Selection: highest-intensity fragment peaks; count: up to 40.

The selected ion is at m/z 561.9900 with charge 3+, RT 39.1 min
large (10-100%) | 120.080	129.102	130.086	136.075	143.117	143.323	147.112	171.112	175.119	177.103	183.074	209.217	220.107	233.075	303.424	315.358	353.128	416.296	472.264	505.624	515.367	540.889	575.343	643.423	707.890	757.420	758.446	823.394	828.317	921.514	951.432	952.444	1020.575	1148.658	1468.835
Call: AVVHEKVYDQVLKR - near certain
PTMs: none | Molecular formula: C76H126N22O21 | Calculated mass: 1682.9468 Da | Error: +0.8 ppm | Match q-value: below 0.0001
Matched peaks: {"imm Y": 136.075, "a2": 143.117, "b2": 171.112, "y1": 175.119, "y3": 416.296, "y11+++": 472.264, "y4": 515.367, "y5": 643.423, "y11++": 707.890, "y12++": 757.420, "y6": 758.446, "y7": 921.514, "y8": 1020.575, "y9": 1148.658}

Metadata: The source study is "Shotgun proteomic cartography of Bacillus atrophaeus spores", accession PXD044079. The sample comes from Bacillus atrophaeus ATCC 9372. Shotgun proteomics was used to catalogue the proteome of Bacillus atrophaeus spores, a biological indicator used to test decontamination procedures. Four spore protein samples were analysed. Recorded for this sample: strain: ATCC 9372; material: spores; extract: SDS-PAGE single band, trypsin digest. Digestion enzyme: trypsin. Mass spectrometer used: Q Exactive HF.